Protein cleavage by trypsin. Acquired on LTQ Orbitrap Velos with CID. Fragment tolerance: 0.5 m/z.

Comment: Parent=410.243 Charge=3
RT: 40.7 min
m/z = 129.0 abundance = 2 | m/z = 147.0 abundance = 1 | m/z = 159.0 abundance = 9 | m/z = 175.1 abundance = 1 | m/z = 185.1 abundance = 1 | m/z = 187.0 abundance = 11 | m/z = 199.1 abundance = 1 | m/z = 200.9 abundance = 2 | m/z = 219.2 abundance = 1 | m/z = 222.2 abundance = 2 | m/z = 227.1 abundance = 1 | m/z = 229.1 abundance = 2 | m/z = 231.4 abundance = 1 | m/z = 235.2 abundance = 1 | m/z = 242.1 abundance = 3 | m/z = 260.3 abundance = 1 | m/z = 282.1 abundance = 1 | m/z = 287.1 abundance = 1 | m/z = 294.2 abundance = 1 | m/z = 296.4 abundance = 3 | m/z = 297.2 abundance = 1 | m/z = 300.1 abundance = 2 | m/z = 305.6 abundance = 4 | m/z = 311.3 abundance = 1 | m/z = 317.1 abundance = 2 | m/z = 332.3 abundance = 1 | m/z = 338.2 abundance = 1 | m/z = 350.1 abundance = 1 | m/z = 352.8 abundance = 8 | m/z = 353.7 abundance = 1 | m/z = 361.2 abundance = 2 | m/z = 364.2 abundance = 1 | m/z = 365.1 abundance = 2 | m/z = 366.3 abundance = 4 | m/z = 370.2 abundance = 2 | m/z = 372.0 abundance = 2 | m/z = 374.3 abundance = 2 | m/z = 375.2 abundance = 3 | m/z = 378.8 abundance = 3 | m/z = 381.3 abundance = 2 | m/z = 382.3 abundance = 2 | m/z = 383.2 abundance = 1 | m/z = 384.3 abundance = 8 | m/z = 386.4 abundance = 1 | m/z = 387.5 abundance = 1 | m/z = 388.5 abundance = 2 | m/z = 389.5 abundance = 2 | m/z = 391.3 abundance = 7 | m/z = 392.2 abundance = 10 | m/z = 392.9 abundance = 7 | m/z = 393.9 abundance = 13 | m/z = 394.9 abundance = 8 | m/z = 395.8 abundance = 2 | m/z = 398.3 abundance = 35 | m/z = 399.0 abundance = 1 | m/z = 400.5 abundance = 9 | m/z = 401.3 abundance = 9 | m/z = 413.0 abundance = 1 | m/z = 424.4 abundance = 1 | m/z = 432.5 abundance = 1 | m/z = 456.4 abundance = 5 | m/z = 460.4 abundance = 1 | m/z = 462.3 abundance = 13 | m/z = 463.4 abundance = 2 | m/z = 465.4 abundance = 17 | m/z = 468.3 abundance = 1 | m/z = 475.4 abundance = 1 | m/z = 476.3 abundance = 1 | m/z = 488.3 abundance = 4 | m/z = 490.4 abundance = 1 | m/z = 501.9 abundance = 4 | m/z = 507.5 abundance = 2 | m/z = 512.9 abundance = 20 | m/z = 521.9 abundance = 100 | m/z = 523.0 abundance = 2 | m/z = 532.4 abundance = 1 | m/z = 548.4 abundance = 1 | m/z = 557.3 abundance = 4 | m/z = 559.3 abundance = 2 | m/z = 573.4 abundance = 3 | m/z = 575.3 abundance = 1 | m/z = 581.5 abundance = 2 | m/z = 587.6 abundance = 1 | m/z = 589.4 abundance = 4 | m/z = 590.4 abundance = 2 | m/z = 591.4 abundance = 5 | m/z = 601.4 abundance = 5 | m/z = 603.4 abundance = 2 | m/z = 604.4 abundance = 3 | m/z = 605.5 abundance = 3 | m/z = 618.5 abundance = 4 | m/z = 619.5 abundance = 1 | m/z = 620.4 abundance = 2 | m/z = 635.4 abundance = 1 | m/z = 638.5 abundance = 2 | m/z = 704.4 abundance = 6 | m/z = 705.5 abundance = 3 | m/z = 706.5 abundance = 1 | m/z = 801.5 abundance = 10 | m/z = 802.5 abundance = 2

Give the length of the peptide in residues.
Residues: 11.

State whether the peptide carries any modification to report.
The answer is no.

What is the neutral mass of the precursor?
1227.707 Da, obtained as 3 × (m/z − 1.00728).

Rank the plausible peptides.
* DALKPIETTLK 99%

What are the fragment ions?
159.0 = a2, 187.0 = b2, 242.1 = y2-H2O, 296.4 = y5++, 352.8 = y6++, 361.2 = y3, 384.3 = b7++, 392.2 = y7-H2O++, 401.3 = y7++, 462.3 = y4, 463.4 = y4 isotope, 465.4 = y8++, 512.9 = y9-H2O++, 521.9 = y9++, 557.3 = y10++, 591.4 = y5, 638.5 = b6, 704.4 = y6, 705.5 = y6 isotope, 801.5 = y7, 802.5 = y7 isotope

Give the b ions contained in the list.
b2, b6 and b7.